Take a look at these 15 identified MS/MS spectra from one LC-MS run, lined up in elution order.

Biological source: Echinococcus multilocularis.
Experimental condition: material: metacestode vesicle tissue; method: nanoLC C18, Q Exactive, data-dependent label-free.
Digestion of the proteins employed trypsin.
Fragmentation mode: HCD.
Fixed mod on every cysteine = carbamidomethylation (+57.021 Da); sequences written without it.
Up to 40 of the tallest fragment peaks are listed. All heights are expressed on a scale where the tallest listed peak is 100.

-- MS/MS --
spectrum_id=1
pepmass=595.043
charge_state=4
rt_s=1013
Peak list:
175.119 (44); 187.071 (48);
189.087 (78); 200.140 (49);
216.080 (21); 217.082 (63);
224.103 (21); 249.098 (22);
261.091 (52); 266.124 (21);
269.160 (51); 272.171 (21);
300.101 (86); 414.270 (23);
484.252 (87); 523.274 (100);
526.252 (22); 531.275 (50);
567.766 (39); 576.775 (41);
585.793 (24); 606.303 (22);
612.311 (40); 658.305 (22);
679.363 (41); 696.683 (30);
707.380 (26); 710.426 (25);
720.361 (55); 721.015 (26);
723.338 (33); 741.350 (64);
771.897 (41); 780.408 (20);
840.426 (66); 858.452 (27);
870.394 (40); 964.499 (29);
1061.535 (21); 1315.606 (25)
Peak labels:
- 175.12: y1
- 200.14: a2
- 272.17: y2
- 523.27: y5
- 526.25: b9^2
- 531.28: y11^2
- 567.77: b10-H2O^2
- 576.78: b10^2
- 658.31: b11^2
- 679.36: b6
- 720.36: y14^2
- 780.41: y8
- 964.50: y10
- 1061.54: y11
- 1315.61: b11
Candidate sequences:
- NLASRHEENTYPPSTGVGGHPR at M+1 [probable, 90%]
Modifications: none
Backbone bonds with an ion: 10 of 21
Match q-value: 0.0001

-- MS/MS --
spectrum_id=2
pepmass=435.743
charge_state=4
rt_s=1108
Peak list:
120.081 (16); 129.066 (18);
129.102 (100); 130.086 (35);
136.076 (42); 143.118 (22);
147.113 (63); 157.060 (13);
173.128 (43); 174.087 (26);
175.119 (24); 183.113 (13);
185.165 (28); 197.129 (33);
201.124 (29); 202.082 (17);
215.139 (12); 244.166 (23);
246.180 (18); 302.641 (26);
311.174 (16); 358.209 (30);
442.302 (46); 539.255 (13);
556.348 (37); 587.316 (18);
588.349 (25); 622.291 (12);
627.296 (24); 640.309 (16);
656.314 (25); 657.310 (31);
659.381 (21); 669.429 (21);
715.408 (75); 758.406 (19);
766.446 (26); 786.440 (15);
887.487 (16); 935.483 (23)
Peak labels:
- 129.10: y1-H2O
- 130.09: y1-NH3
- 147.11: y1
- 173.13: a2
- 183.11: b2-H2O
- 201.12: b2
- 311.17: b4-H2O
- 358.21: y6^2
- 715.41: y6
- 786.44: y7
- 887.49: y8
- 935.48: b10-H2O
Candidate sequences:
- ISGASHVTVTAPSRVEK at M+1 [probable, 90%]
Modifications: none
Backbone bonds with an ion: 5 of 16
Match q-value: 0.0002

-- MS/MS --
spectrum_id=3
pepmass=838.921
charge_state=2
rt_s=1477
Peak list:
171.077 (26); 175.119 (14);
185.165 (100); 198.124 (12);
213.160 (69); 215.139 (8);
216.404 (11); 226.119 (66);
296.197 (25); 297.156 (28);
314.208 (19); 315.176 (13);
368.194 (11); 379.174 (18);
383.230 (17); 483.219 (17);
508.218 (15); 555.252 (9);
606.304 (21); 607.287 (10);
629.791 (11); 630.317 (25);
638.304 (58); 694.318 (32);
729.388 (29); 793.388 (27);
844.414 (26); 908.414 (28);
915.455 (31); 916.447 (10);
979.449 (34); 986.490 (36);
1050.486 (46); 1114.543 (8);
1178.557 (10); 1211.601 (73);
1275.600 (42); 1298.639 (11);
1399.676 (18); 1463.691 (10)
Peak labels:
- 175.12: y1
- 185.17: a2
- 198.12: int(PQ-CO)
- 213.16: b2
- 215.14: int(IT)
- 226.12: int(PQ)
- 296.20: b3-H2O
- 297.16: int(PQA)
- 314.21: b3
- 315.18: y3-CH4SO
- 368.19: int(PQAA)
- 379.17: y3
- 383.23: b4-H2O
- 483.22: int(PQAAD)
- 508.22: y4
- 606.30: y12-CH4SO^2
- 607.29: y5
- 629.79: y12-NH3^2
- 630.32: y6-CH4SO
- 638.30: y12^2
- 694.32: y6
- 729.39: y7-CH4SO
- 793.39: y7
- 844.41: y8-CH4SO
- 908.41: y8
- 915.46: y9-CH4SO
- 979.45: y9
- 986.49: y10-CH4SO
- 1050.49: y10
- 1114.54: y11-CH4SO
- 1178.56: y11
- 1211.60: y12-CH4SO
- 1275.60: y12
- 1298.64: y13-CH4SO
- 1399.68: y14-CH4SO
- 1463.69: y14
Candidate sequences:
- VITSPQAADVSVEGM[Oxidation]R at M+1 [secure, 99%]
Modifications: oxidation on M15
Backbone bonds with an ion: 13 of 15
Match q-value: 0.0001

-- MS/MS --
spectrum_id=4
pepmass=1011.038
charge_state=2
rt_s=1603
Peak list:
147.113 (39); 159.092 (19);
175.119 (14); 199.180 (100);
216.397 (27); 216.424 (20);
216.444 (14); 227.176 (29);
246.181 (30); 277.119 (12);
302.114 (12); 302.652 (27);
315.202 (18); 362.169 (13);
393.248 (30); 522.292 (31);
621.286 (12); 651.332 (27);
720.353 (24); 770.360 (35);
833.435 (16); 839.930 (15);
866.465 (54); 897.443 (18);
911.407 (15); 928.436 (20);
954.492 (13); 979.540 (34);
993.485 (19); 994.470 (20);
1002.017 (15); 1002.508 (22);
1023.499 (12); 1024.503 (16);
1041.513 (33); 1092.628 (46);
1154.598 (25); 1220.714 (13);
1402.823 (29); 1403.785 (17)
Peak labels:
- 147.11: y1
- 199.18: a2
- 227.18: b2
- 246.18: y2
- 277.12: int(EF)
- 393.25: y3
- 522.29: y4
- 651.33: y5
- 839.93: y14^2
- 866.47: y7
- 897.44: y15^2
- 911.41: b8-NH3
- 928.44: b8
- 979.54: y8
- 1002.02: prec-NH3^2
- 1023.50: b9-H2O
- 1024.50: b9-NH3
- 1041.51: b9
- 1092.63: y9
- 1154.60: b10
- 1220.71: y10
Candidate sequences:
- IIDDDNNKLISKEEFVK at M+1 [secure, 99%]
Modifications: none
Backbone bonds with an ion: 11 of 16
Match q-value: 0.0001

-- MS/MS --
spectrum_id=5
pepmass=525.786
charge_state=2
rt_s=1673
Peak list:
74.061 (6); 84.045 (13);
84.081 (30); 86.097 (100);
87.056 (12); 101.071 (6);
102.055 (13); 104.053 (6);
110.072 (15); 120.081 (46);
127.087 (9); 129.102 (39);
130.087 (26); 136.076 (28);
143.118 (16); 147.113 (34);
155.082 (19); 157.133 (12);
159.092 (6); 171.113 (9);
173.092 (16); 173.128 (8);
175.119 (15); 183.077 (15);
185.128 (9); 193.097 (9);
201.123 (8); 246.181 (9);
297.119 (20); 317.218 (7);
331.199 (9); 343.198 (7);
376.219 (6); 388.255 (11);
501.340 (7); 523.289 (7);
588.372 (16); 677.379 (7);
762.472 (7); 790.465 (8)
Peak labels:
- 84.05: immonium E-H2O
- 84.08: immonium K-NH3
- 86.10: immonium L/I
- 87.06: immonium N
- 102.06: a1
- 120.08: immonium F
- 129.10: y1-H2O
- 130.09: y1-NH3
- 143.12: int(AV-CO)
- 147.11: y1
- 157.13: int(LA-CO)
- 171.11: int(AV)
- 173.09: a2
- 173.13: int(SL-CO)
- 183.08: b2-H2O
- 185.13: int(LA)
- 201.12: int(SL)
- 246.18: y2
- 297.12: b3-H2O
- 317.22: y3
- 343.20: int(SLAA)
- 388.26: y4
- 501.34: y5
- 588.37: y6
Candidate sequences:
- EANFSLAAVK at M+1 [secure, 99%]
Modifications: none
Backbone bonds with an ion: 6 of 9
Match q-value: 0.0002

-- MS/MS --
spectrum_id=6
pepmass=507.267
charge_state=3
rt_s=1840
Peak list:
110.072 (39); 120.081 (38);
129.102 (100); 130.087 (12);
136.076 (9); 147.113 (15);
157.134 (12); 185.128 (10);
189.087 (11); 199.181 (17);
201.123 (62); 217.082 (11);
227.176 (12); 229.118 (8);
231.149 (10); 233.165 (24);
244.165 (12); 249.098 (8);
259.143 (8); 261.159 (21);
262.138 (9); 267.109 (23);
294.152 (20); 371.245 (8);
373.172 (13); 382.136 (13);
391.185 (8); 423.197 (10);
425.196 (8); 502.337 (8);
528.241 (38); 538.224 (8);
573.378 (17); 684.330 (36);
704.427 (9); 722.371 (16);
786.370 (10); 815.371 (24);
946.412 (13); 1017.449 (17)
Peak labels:
- 110.07: immonium H
- 120.08: immonium F
- 129.10: y1-H2O
- 130.09: y1-NH3
- 147.11: y1
- 157.13: int(LA-CO)
- 185.13: int(LA)
- 199.18: int(LL-CO)
- 227.18: int(LL)
- 233.17: int(FL-CO)
- 249.10: int(HE-H2O)
- 259.14: b2-NH3
- 261.16: int(FL)
- 262.14: y2
- 267.11: int(HE)
- 371.25: b3-H2O
- 373.17: y3-H2O
- 382.14: int(HED)
- 391.19: y3
- 423.20: int(GVHE)
- 425.20: int(MGVH)
- 502.34: b4
- 528.24: y4
- 573.38: b5
- 684.33: y6
- 815.37: y7
- 946.41: y8
- 1017.45: y9
Candidate sequences:
- KFLLAMMGVHEDK at M+1 [secure, 99%]
Modifications: none
Backbone bonds with an ion: 8 of 12
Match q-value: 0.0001

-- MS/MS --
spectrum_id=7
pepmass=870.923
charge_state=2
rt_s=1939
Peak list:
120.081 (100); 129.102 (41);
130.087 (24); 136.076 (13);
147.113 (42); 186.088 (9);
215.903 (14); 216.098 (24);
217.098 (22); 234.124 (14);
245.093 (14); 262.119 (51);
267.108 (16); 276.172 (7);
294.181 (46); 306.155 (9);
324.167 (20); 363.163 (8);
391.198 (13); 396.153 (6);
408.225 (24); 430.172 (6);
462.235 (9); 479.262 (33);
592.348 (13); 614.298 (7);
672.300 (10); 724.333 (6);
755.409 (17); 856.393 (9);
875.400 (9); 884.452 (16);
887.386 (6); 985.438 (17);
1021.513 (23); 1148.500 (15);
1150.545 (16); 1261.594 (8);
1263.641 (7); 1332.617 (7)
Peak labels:
- 120.08: immonium F
- 129.10: y1-H2O
- 130.09: y1-NH3
- 136.08: immonium Y
- 147.11: y1
- 186.09: int(AN)
- 216.10: int(NT)
- 234.12: a2
- 245.09: b2-NH3
- 262.12: b2
- 267.11: int(EH)
- 276.17: y2-H2O
- 294.18: y2
- 363.16: b3
- 391.20: y3-NH3
- 396.15: int(EHE)
- 408.23: y3
- 430.17: int(HEY)
- 462.24: y4-NH3
- 479.26: y4
- 592.35: y5
- 755.41: y6
- 856.39: b7
- 884.45: y7
- 985.44: b8
- 1021.51: y8
- 1148.50: b9
- 1150.55: y9
- 1261.59: b10
- 1263.64: y10
- 1332.62: b11
Candidate sequences:
- FNTNLEHEYIANFK at M+1 [secure, 99%]
Modifications: none
Backbone bonds with an ion: 12 of 13
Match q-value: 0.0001

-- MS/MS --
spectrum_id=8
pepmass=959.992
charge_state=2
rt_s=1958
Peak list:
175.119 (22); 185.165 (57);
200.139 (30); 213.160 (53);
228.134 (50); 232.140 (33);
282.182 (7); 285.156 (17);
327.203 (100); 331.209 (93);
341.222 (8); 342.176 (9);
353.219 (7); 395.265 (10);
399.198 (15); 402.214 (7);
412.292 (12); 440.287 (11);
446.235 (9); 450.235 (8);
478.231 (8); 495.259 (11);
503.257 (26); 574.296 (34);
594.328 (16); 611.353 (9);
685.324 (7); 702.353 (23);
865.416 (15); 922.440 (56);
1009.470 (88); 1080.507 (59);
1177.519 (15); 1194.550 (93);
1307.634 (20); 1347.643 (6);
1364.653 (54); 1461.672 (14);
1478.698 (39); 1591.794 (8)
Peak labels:
- 175.12: y1
- 185.17: a2
- 200.14: int(IN-CO)
- 213.16: b2
- 228.13: int(IN)
- 232.14: y2
- 285.16: int(LNG)
- 327.20: b3
- 331.21: y3
- 342.18: int(NLN)
- 399.20: int(NLNG)
- 412.29: a4
- 440.29: b4
- 446.24: y4
- 503.26: y5
- 574.30: y6
- 594.33: b6-NH3
- 611.35: b6
- 685.32: y7-NH3
- 702.35: y7
- 865.42: y8
- 922.44: y9
- 1009.47: y10
- 1080.51: y11
- 1177.52: y12-NH3
- 1194.55: y12
- 1307.63: y13
- 1364.65: y14
- 1461.67: y15-NH3
- 1478.70: y15
- 1591.79: y16
Candidate sequences:
- VINLNGLNASGYQAGDVGR at M+1 [secure, 99%]
Modifications: none
Backbone bonds with an ion: 17 of 18
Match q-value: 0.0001

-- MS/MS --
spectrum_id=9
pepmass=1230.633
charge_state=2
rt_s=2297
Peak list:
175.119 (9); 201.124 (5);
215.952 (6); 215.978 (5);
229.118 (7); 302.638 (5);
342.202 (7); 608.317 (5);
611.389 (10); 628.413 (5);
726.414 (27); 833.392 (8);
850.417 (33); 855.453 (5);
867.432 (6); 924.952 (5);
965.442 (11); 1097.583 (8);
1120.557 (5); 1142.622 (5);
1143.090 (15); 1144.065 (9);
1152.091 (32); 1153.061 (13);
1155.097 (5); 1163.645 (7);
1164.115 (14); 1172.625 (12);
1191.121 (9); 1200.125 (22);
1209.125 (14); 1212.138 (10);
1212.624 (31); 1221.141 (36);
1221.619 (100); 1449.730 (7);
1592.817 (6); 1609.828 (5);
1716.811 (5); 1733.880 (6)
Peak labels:
- 175.12: y1
- 201.12: a2
- 229.12: b2
- 342.20: b3
- 608.32: y5
- 611.39: b5
- 726.41: b6
- 833.39: y7-NH3
- 850.42: y7
- 855.45: b7
- 867.43: y14^2
- 924.95: y15^2
- 965.44: y8
- 1097.58: b9
- 1143.09: b19^2
- 1164.12: y19-NH3^2
- 1172.63: y19^2
- 1221.14: prec-H2O^2
- 1221.62: prec-NH3^2
- 1592.82: b13-NH3
- 1716.81: y14-NH3
Candidate sequences:
- DILLRDELEQLRDQNSAQFR at M+1 [secure, 99%]
Modifications: none
Backbone bonds with an ion: 11 of 19
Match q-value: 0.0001

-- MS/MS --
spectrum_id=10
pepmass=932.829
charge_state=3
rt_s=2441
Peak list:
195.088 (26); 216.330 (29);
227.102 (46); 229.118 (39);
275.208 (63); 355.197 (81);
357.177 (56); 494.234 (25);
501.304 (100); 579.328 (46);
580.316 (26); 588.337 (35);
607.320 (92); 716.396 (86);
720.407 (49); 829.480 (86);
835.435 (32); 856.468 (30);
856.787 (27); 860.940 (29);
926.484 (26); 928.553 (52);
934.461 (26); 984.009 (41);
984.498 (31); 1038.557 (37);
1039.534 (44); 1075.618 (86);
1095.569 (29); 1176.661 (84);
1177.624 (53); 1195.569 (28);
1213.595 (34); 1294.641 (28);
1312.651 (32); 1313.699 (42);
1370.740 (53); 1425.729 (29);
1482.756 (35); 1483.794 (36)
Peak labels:
- 195.09: int(GH)
- 227.10: int(PE)
- 229.12: b2
- 275.21: y2
- 355.20: int(PEK)
- 357.18: int(DLGA)
- 501.30: y4
- 579.33: a6
- 580.32: y11-NH3^2
- 588.34: y5
- 607.32: b6
- 716.40: y7
- 720.41: b7
- 829.48: y8
- 835.44: b8
- 860.94: b17^2
- 926.48: prec-H2O^3
- 928.55: y9
- 934.46: b18^2
- 984.01: b19^2
- 1038.56: y20^2
- 1039.53: b10
- 1075.62: y10
- 1095.57: b22-H2O^2
- 1176.66: y11
- 1195.57: b12-H2O
- 1213.60: b12
- 1294.64: b13-H2O
- 1312.65: b13
- 1313.70: y12
- 1370.74: y13
- 1425.73: b14
- 1482.76: b15
Candidate sequences:
- IDLGAHIDGFSSVIGHTFVIGASPEKK at M+1 [secure, 99%]
Modifications: none
Backbone bonds with an ion: 17 of 26
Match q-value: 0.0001

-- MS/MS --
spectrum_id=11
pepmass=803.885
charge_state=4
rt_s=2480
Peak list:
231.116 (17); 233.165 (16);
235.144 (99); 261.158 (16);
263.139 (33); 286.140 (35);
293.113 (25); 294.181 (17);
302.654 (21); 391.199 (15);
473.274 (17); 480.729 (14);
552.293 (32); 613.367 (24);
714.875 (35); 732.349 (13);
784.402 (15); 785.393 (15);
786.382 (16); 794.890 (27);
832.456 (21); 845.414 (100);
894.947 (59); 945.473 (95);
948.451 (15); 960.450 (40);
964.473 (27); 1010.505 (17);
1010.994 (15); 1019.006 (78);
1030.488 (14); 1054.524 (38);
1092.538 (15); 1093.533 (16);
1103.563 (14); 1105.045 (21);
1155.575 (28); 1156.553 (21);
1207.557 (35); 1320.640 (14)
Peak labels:
- 235.14: a2
- 263.14: b2
- 293.11: int(YE)
- 391.20: b3
- 552.29: y8^2
- 714.88: y11^2
- 786.38: y12-NH3^2
- 794.89: y12^2
- 832.46: y6
- 845.41: y13^2
- 894.95: y14^2
- 945.47: y15^2
- 1019.01: y16^2
- 1054.52: y17^2
- 1105.05: y18^2
- 1155.58: y19^2
Candidate sequences:
- YVQSMYETTAFTVTCPLDRDILMHYR at M+2 [secure, 99%]
Modifications: only the fixed ones
Backbone bonds with an ion: 13 of 25
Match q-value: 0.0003

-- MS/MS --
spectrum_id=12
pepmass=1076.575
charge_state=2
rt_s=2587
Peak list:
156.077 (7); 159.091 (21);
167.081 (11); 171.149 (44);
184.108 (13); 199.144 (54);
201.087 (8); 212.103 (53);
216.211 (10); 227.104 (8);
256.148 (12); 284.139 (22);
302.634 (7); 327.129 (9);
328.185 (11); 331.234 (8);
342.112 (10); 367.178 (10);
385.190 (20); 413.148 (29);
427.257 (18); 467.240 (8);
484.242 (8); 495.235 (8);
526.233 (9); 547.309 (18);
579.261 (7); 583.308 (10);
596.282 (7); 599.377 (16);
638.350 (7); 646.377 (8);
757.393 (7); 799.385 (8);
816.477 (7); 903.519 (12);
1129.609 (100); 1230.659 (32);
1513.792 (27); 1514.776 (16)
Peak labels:
- 159.09: immonium W
- 171.15: a2
- 184.11: int(PN-CO)
- 199.14: b2
- 212.10: int(PN)
- 227.10: int(PE)
- 284.14: int(PW)
- 327.13: int(DPN)
- 328.19: int(VLD)
- 331.23: y3
- 367.18: int(PWT-H2O)
- 385.19: int(PWT)
- 427.26: b4
- 484.24: int(PESGL)
- 495.24: int(PNPW)
- 547.31: y5
- 583.31: int(PESGLV)
- 596.28: int(PNPWT)
- 638.35: b6
- 646.38: y6
- 757.39: y14^2
- 816.48: y8
- 903.52: y9
- 1129.61: y11
- 1230.66: y12
- 1513.79: y14
Candidate sequences:
- VVLDPNPWTPESGLVTDALK at M+1 [secure, 99%]
Modifications: none
Backbone bonds with an ion: 10 of 19
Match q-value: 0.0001

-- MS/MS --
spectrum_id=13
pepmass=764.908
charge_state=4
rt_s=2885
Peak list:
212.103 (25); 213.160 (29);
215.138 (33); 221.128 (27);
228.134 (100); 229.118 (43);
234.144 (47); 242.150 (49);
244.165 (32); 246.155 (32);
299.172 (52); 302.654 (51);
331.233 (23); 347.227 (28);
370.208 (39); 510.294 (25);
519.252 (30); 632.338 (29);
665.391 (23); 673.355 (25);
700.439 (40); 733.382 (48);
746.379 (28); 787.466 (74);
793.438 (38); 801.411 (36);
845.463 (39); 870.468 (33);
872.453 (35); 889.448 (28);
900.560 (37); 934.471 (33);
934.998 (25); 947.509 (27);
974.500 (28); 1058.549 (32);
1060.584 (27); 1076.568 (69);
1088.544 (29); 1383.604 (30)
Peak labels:
- 228.13: b2
- 234.14: y2
- 242.15: int(AAV)
- 299.17: b3
- 347.23: y3
- 370.21: b4
- 510.29: y4
- 673.36: y5
- 801.41: y7
- 872.45: y8
- 1058.55: y18^2
Candidate sequences:
- NLAAVQTAAVTFEINRLPCLAGAYYLSK at M+2 [probable, 85%]
Modifications: only the fixed ones
Backbone bonds with an ion: 10 of 27
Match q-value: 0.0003

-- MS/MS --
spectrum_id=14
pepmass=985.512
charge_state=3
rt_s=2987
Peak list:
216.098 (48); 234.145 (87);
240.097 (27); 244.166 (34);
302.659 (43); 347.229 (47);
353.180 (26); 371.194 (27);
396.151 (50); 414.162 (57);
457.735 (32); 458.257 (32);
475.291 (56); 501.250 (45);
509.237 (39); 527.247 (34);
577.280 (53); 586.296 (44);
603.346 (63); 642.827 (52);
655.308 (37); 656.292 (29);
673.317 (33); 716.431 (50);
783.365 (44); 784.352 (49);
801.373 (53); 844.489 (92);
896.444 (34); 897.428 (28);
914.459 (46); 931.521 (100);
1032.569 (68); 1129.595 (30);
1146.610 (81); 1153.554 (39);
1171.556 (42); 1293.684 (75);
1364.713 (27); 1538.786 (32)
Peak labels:
- 216.10: b2
- 234.15: y2
- 347.23: y3
- 371.19: int(LEGA)
- 414.16: b4-NH3
- 458.26: y4-NH3
- 475.29: y4
- 527.25: b5-NH3
- 603.35: y5
- 655.31: b6-H2O
- 656.29: b6-NH3
- 673.32: b6
- 716.43: y6
- 783.37: b8-H2O
- 784.35: b8-NH3
- 801.37: b8
- 844.49: y8
- 896.44: b9-H2O
- 897.43: b9-NH3
- 914.46: b9
- 931.52: y9
- 1032.57: y10
- 1129.60: y11-NH3
- 1146.61: y11
- 1171.56: b12-H2O
- 1293.68: y12
- 1364.71: y13
- 1538.79: y15
Candidate sequences:
- QSNTLEGALSSTILSSAFNTSGALQQLSK at M+1 [secure, 99%]
Modifications: none
Backbone bonds with an ion: 16 of 28
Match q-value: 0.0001

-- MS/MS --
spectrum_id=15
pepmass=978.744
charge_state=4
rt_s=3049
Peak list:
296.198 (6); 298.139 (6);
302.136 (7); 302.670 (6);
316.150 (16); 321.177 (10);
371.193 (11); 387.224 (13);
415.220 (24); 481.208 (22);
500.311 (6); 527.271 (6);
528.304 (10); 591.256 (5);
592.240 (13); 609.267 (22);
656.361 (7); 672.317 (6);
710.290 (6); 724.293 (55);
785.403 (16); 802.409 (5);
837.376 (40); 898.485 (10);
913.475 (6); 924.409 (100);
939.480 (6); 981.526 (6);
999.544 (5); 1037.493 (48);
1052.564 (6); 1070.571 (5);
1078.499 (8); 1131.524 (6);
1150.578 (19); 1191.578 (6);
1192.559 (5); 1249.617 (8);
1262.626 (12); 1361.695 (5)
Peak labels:
- 298.14: b3-H2O
- 302.14: int(SDV)
- 316.15: b3
- 321.18: y3
- 371.19: int(IQE)
- 387.22: a4
- 415.22: b4
- 481.21: y4
- 500.31: a5
- 528.30: b5
- 591.26: y5-H2O
- 592.24: y5-NH3
- 609.27: y5
- 656.36: b6
- 710.29: int(PSCDIH)
- 724.29: y6
- 785.40: b7
- 837.38: y7
- 898.49: b8
- 924.41: y8
- 981.53: b9-H2O
- 999.54: b9
- 1037.49: y9
- 1052.56: b10-H2O
- 1070.57: b10
- 1150.58: y10
Candidate sequences:
- LSDVIQELTASENPSCDIHPSIALAVLLSIDQCSSK at M+1 [probable, 85%]
Modifications: only the fixed ones
Backbone bonds with an ion: 16 of 35
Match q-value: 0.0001